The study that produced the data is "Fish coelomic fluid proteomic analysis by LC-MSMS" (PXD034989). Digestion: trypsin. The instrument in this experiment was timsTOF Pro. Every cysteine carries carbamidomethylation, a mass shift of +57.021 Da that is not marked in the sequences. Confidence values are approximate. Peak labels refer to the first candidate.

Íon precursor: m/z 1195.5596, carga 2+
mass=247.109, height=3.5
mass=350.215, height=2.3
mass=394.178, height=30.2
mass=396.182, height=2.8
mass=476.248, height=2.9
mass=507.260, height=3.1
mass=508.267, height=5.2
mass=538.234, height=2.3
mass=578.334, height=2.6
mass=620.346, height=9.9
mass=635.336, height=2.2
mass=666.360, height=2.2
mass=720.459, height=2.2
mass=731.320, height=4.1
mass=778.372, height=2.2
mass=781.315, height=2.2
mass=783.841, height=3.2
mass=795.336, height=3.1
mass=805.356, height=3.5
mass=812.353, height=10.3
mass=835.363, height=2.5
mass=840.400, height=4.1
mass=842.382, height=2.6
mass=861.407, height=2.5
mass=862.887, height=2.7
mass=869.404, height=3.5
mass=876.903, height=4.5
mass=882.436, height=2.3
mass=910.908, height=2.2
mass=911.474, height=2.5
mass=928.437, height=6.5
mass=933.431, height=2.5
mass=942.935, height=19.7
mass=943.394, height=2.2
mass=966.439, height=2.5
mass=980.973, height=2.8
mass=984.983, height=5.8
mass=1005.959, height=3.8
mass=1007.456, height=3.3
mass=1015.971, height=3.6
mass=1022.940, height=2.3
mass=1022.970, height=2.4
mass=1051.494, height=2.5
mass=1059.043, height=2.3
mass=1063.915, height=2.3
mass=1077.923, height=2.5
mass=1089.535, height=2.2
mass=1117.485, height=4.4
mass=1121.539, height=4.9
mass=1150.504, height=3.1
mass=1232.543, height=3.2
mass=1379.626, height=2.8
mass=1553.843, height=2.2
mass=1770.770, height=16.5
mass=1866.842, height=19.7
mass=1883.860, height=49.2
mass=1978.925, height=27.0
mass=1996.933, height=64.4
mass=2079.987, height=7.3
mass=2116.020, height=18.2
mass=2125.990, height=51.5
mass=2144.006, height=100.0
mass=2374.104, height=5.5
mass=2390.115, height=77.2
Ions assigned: 247.109 y2 | 350.215 b3 | 394.178 y3 | 507.260 y4 | 538.234 int(IM[Oxidation]NY) | 620.346 y5 | 731.320 b12-H2O(2+) | 783.841 b13(2+) | 812.353 b14(2+) | 840.400 b7 | 911.474 y8 | 933.431 b16-H2O(2+) | 1117.485 b9 | 1770.770 b15 | 1866.842 b16-NH3 | 1883.860 b16 | 1978.925 b17-H2O | 1996.933 b17 | 2116.020 a18 | 2125.990 b18-H2O | 2144.006 b18 | 2390.115 p
Potential peptides:
* LVHDDIM[Oxidation]NYNTFSGFLLFPM 0.99
Molecular formula: C111H160N24O31S2 | Calculated monoisotopic mass: 2389.1123 Da | Mass error: -3.2 ppm | Intensity explained: 77% | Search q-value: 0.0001 | Protein match: Complement C1q-like protein 2 (LOC115171124, A0A673WHS9)